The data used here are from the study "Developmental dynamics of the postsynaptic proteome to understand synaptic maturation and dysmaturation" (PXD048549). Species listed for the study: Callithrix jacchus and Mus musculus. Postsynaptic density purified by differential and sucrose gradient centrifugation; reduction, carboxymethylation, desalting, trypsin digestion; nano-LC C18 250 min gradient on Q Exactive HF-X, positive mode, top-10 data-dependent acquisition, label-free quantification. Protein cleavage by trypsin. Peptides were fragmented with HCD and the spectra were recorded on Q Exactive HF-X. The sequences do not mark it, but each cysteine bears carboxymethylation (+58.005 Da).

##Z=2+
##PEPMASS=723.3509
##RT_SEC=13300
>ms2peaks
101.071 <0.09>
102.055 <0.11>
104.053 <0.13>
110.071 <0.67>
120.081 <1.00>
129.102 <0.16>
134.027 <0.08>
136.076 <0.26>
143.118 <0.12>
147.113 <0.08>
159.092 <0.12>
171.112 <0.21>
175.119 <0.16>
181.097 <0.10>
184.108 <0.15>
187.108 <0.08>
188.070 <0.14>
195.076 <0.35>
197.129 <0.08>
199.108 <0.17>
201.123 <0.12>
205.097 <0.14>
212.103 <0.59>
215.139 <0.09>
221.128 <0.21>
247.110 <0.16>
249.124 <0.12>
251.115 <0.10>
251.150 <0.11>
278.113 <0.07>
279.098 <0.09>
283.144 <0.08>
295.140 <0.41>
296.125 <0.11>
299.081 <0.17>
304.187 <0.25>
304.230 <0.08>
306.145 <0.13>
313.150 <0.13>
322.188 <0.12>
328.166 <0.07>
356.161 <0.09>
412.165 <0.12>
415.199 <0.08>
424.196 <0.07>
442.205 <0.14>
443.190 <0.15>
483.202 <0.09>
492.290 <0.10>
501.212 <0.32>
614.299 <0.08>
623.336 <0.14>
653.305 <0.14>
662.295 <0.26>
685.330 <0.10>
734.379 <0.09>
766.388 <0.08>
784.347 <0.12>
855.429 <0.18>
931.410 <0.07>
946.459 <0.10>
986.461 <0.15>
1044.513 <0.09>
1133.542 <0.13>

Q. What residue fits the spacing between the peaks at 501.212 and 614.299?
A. With a residue mass of 113.084, leucine or isoleucine (L/I) matches the gap of 113.087.

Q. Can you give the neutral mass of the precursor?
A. 1444.687 Da, obtained as 2 × (m/z − 1.00728).

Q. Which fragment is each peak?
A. 104.053 is immonium M; 110.071 is immonium H; 120.081 is immonium F; 143.118 is int GL-CO; 171.112 is int GL; 181.097 is int PT-H2O; 184.108 is a2; 195.076 is b2-NH3; 199.108 is int PT; 212.103 is b2; 221.128 is int TF-CO; 249.124 is int TF; 251.150 is int LH; 295.140 is b3-H2O; 296.125 is b3-NH3; 299.081 is int HC; 313.150 is b3; 322.188 is int ALH; 412.165 is int LHC; 442.205 is b4-H2O; 443.190 is b4-NH3; 483.202 is y4-H2O; 501.212 is y4; 614.299 is y5; 685.330 is y6; 855.429 is y8; 986.461 is y9; 1133.542 is y10

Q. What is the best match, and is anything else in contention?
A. NPTFMGLALHCIA [firm]

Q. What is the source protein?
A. AP-2 complex subunit alpha-2 (Ap2a2, P17427, Mus musculus), residues 124 to 136 (other genes whose proteins hold it: 2).

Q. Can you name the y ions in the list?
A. y4, y5, y6, y8, y9 and y10.

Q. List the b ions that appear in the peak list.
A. b2 and b3.

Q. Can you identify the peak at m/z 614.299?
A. The ion y5 accounts for m/z 614.299: the last 5 residues (LHCIA), charge 1+.